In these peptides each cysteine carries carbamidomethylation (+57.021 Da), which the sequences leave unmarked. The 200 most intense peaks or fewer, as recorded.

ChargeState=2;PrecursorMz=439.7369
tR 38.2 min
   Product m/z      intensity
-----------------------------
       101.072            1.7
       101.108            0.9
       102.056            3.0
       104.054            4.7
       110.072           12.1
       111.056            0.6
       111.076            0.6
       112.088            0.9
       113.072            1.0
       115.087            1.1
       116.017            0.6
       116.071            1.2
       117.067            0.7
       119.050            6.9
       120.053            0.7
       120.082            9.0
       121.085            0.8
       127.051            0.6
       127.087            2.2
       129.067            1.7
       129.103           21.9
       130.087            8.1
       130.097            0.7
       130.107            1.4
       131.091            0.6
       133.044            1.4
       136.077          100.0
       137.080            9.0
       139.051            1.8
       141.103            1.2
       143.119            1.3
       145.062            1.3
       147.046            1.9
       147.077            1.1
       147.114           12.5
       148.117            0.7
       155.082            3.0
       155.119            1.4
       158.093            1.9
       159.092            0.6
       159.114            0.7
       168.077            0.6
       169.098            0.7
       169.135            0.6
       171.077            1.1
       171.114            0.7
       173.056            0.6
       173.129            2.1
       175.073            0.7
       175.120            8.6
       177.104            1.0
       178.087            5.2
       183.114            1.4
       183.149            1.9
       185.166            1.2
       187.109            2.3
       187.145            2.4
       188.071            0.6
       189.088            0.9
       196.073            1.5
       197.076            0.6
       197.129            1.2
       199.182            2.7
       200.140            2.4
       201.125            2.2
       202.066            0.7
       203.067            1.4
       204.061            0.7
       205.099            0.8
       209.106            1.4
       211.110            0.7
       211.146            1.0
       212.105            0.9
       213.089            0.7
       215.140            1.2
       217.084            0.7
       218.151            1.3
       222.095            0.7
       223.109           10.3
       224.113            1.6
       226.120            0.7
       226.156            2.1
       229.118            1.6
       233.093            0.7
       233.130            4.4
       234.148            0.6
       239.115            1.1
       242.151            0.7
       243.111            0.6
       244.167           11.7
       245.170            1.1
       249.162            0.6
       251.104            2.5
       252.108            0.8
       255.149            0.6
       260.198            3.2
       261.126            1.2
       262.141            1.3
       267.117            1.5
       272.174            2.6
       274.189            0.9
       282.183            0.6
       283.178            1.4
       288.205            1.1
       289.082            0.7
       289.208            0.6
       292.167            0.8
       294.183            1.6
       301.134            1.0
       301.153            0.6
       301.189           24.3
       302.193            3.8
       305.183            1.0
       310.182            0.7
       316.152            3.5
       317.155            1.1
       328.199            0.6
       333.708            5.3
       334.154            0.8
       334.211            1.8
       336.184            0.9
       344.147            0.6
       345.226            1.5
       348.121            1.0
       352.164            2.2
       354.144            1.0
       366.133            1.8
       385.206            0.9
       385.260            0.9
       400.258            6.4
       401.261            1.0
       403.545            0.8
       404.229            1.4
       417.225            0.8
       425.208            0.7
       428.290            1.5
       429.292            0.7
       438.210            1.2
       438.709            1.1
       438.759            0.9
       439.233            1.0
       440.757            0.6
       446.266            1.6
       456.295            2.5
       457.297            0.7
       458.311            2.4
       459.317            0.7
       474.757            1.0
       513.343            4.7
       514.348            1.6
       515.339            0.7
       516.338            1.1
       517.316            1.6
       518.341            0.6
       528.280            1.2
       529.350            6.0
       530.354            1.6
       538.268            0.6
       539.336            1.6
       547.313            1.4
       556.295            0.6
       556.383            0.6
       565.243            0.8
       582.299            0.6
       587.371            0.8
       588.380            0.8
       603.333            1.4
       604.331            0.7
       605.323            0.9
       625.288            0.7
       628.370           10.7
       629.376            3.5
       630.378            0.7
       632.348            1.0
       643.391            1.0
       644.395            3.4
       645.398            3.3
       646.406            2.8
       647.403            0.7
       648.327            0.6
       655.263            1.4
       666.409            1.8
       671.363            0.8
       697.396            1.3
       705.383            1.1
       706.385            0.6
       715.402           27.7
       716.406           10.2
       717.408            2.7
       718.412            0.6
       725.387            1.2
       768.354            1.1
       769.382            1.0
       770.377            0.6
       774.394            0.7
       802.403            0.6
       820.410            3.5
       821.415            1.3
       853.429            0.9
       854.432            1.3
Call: YSDLVGPK
P(correct): 0.99
Other candidates: none found
Elemental formula: C40H63N9O13; Monoisotopic mass: 877.4545 Da; Matched intensity: 57%; Protein: Mitochondrial thiamine pyrophosphate carrier 1 (CAALFM_C209590CA, Q59YD1); Organism: Candida albicans
Ions assigned:
147.114 → y1
244.167 → y2
301.189 → y3
400.258 → y4
513.343 → y5
628.370 → y6
715.402 → y7
251.104 → b2
366.133 → b3
129.103 → y1-H2O
130.087 → y1-NH3
226.156 → y2-H2O
283.178 → y3-H2O
697.396 → y7-H2O
233.093 → b2-H2O
348.121 → b3-H2O
223.109 → a2
127.087 → int. GP-CO
155.082 → int. GP
175.073 → int. SD-CO
201.125 → int. DL-CO
203.067 → int. SD
229.118 → int. DL
316.152 → int. SDL
101.108 → K immonium
136.077 → Y immonium
130.107 → y1-H2O iso1
131.091 → y1-NH3 iso1
137.080 → Y immonium iso1
148.117 → y1 iso1
224.113 → a2 iso1
245.170 → y2 iso1
252.108 → b2 iso1
302.193 → y3 iso1
317.155 → int. SDL iso1
401.261 → y4 iso1
514.348 → y5 iso1
629.376 → y6 iso1
630.378 → y6 iso2
716.406 → y7 iso1
717.408 → y7 iso2
718.412 → y7 iso3

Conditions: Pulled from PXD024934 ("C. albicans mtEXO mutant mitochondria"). Sample from Candida albicans. The digest was prepared with trypsin. Mass spectrometer: LTQ Orbitrap Elite. Fragmentation method: HCD.